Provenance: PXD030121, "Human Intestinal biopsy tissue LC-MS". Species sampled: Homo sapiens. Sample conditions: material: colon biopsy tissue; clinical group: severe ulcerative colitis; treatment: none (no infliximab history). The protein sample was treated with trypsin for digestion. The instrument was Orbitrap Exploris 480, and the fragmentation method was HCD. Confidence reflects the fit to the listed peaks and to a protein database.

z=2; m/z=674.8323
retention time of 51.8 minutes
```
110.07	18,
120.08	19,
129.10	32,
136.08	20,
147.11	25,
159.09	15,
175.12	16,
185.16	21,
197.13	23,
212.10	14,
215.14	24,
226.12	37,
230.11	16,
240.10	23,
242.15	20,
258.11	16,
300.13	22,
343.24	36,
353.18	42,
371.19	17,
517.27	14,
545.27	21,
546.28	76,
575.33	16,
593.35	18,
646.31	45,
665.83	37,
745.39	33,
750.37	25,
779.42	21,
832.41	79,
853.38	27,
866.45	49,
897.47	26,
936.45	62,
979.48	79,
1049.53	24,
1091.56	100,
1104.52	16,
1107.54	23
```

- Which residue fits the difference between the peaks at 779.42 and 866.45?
  Subtraction gives 87.03, which matches the residue mass of serine (S) (87.03).

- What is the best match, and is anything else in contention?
  QEPQSGFWTLR [very high, 99%]

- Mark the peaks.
  175.12 [y1] | 575.33 [y4] | 779.42 [y6] | 866.45 [y7] | 1091.56 [y9] | 546.28 [y9^2+] | 258.11 [b2] | 240.10 [b2-H2O] | 230.11 [a2] | 665.83 [precursor-H2O^2+] | 120.08 [Imm-F] | 159.09 [Imm-W]

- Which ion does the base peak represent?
  It is y9 at m/z 1091.56: the last 9 residues (PQSGFWTLR), charge 1+.

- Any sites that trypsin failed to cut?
  Zero missed sites.

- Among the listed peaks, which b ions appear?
  b2.

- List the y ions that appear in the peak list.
  y1, y4, y6, y7 and y9.